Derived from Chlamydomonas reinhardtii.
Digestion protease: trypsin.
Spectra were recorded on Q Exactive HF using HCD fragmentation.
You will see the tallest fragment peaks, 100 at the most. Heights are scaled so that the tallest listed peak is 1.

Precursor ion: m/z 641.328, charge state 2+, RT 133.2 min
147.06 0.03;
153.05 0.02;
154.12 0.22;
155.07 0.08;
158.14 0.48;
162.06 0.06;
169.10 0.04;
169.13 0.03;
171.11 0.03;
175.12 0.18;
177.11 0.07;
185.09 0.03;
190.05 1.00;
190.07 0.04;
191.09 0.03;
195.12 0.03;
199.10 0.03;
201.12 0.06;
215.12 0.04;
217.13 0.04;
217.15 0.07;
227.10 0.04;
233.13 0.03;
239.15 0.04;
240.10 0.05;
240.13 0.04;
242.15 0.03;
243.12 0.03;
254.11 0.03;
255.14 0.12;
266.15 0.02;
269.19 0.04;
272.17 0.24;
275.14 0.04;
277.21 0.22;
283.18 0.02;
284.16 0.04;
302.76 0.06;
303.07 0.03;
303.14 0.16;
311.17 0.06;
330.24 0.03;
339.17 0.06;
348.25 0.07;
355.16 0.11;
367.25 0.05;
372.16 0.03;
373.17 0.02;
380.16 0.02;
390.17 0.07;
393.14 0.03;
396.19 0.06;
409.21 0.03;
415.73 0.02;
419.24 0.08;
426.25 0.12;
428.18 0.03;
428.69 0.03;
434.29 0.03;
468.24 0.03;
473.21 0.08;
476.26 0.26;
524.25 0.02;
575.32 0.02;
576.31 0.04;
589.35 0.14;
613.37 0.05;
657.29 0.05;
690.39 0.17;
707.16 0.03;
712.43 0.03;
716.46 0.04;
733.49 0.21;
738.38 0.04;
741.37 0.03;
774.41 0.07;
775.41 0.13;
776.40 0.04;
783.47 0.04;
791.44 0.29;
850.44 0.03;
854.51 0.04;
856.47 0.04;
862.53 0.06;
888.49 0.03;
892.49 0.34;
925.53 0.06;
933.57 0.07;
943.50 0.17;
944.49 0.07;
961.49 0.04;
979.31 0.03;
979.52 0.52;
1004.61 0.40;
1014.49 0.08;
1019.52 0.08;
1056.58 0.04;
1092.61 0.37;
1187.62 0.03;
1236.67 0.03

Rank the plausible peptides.
1. (ac)-M(ox)LSTTTIGFPR 99%

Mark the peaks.
a(1) = 162.06, internal-IG = 171.11, y(1) = 175.12, b(1) = 190.05, internal-LS = 201.12, y(2)-NH3 = 255.14, y(2) = 272.17, a(2) = 275.14, b(2) = 303.14, b(3)-H2O = 372.16, b(3) = 390.17, y(3) = 419.24, b(4)-H2O = 473.21, y(4) = 476.26, y(5) = 589.35, y(6) = 690.39, y(7)-NH3 = 774.41, y(7) = 791.44, y(8) = 892.49, y(9) = 979.52, y(10) = 1092.61

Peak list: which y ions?
y1, y2, y3, y4, y5, y6, y7, y8, y9 and y10.

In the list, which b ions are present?
b1, b2 and b3.

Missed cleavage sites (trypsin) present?
The peptide contains none.

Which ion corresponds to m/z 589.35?
That peak, m/z 589.35, is y(5): the last 5 residues (IGFPR), charge 1+.